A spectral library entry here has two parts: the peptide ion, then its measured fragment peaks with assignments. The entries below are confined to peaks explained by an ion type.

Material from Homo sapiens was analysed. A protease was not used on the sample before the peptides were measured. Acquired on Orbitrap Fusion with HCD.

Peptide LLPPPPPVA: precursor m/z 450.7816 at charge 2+
86.10: 100 [immonium L/I]
90.05: 38 [y1]
167.12: 8 [int PP-28]
169.13: 12 [int PV-28]
189.12: 6 [y2]
195.11: 42 [int PP]
197.13: 11 [int PV]
199.18: 77 [a2]
211.14: 5 [int LP]
227.18: 59 [b2]
286.18: 17 [y3]
292.17: 24 [int PPP]
294.18: 5 [int PPV]
308.20: 32 [int LPP]
324.23: 5 [b3]
383.23: 40 [y4]
389.22: 91 [int PPPP]
391.23: 12 [int PPPV]
393.29: 5 [a4]
405.25: 5 [int LPPP]
421.28: 31 [b4]
480.28: 38 [y5]
486.27: 8 [int PPPPP]
488.29: 5 [int PPPPV]
490.34: 4 [a5]
518.33: 30 [b5]
577.33: 18 [y6]
585.34: 68 [int PPPPPV]
587.39: 3 [a6]
615.39: 20 [b6]
674.39: 68 [y7]
712.44: 2 [b7]
811.51: 2 [b8]
Certainty: 99%

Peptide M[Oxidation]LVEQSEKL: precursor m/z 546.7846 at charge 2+
84.04: 14 [immonium E-18]
84.08: 73 [immonium K-17]
86.10: 42 [immonium L/I]
101.07: 9 [immonium Q]
102.06: 11 [immonium E]
132.10: 9 [y1]
197.13: 12 [b2-64]
233.13: 100 [a2]
243.17: 6 [y2-17]
260.20: 41 [y2]
261.13: 47 [b2]
296.20: 14 [b3-64]
357.18: 6 [int VEQ]
360.20: 37 [b3]
389.24: 7 [y3]
476.27: 17 [y4]
481.24: 8 [b8^2+]
514.79: 35 [precursor-64^2+]
537.79: 11 [precursor-18^2+]
586.33: 7 [y5-18]
587.31: 9 [y5-17]
604.33: 12 [y5]
715.37: 15 [y6-18]
733.38: 57 [y6]
769.38: 9 [b7-64]
832.45: 74 [y7]
833.37: 10 [b7]
945.53: 15 [y8]
Certainty: 99%

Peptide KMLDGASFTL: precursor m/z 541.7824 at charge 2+
84.08: 23 [immonium K-17]
86.10: 100 [immonium L/I]
120.08: 28 [immonium F]
132.10: 31 [y1]
215.14: 6 [y2-18]
233.15: 18 [y2]
476.24: 16 [b9^2+]
488.26: 4 [b4]
532.78: 18 [precursor-18^2+]
616.31: 8 [b6]
685.33: 5 [b7-18]
703.35: 9 [b7]
832.40: 4 [b8-18]
850.41: 21 [b8]
933.45: 4 [b9-18]
951.47: 23 [b9]
Certainty: 99%